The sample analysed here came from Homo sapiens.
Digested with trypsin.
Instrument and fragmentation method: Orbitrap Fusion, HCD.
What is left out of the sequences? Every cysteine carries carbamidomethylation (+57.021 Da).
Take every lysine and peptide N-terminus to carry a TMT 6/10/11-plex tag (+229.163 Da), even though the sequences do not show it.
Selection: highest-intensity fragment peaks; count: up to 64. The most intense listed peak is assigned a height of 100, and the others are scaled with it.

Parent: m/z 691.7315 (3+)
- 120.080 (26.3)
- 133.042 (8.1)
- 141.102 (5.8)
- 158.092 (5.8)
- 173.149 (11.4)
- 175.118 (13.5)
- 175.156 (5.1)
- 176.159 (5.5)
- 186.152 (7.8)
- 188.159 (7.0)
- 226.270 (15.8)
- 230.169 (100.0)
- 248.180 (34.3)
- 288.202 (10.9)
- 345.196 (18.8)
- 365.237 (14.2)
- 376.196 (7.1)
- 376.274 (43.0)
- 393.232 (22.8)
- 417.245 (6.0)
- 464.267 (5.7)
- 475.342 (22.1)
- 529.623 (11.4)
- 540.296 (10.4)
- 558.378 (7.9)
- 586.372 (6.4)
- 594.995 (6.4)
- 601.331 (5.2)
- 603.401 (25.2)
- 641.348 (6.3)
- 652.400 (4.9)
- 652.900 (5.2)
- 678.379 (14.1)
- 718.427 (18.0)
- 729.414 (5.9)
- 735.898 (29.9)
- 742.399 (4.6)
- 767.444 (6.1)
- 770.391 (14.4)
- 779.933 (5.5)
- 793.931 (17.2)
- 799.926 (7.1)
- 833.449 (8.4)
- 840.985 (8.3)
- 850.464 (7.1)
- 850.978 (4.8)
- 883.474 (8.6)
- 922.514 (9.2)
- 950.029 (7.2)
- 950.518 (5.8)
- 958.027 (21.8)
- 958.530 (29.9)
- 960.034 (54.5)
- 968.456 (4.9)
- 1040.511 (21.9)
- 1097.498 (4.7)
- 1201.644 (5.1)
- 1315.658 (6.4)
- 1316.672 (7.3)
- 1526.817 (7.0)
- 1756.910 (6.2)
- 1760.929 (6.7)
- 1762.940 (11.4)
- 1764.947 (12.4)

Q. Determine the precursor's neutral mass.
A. Taking the proton mass 1.00728 off the m/z and then multiplying by 3 gives 2072.173 Da.

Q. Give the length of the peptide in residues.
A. Its length is 11 residues.

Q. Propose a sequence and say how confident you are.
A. YFTELKDDQVK 0.99

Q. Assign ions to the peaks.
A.
* 120.08 = immonium F
* 230.17 = intact tag
* 365.24 = a1
* 376.27 = y1
* 393.23 = b1
* 475.34 = y2
* 540.30 = b2
* 586.37 = y3-NH3
* 603.40 = y3
* 641.35 = b3
* 652.40 = y7(2+)
* 652.90 = y7(2+)+i
* 678.38 = b7(2+)
* 718.43 = y4
* 735.90 = b8(2+)
* 742.40 = a4
* 767.44 = y9(2+)
* 770.39 = b4
* 799.93 = b9(2+)
* 833.45 = y5
* 840.99 = y10(2+)
* 883.47 = b5

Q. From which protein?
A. Hexokinase-1 (HK1, P19367), residues 10 to 20.

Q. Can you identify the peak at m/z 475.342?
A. m/z 475.342 is identified as y2, representing the last 2 residues (VK), charge 1+.

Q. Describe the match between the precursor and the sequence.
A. Against the calculated m/z of 691.7327, the error is -1.7 ppm.

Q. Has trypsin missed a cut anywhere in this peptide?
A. Yes, 1; the enzyme did not cut after K6.